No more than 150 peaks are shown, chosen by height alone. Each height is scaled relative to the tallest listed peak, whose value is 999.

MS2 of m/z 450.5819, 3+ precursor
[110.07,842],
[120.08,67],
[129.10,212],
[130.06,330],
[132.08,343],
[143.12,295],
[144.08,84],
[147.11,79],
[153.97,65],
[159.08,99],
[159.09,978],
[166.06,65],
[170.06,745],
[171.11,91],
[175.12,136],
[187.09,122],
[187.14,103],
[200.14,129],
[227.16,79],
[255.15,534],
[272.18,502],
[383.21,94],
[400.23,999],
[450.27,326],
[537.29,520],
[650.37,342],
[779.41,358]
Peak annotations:
110.07: imm(H)
143.12: GI-CO internal
159.08: TG internal
159.09: imm(W)
171.11: GI internal
175.12: y(1)
272.18: a(2)
383.21: b(3)-H2O
400.23: y(4)
537.29: y(5)
650.37: y(6)
779.41: y(7)
Suggested sequence: WLTGIEIHPGAR - high
Modifications: none; Elemental formula: C62H96N18O16; Calculated mass: 1348.7252 Da; Bond coverage: 5 of 11; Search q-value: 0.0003; Neutral mass: 1348.724 Da

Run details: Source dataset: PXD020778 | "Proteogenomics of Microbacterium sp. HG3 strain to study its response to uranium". The biological source of the sample is Microbacterium sp. Proteins were separated by SDS-PAGE, gel bands were excised and digested with trypsin, and peptides were analysed by nanoLC-MS/MS with a 180-min gradient on a Q Exactive HF. Recorded for this sample: strain: HG3. The enzyme used for digestion was trypsin. The experiment used Q Exactive HF as its mass spectrometer.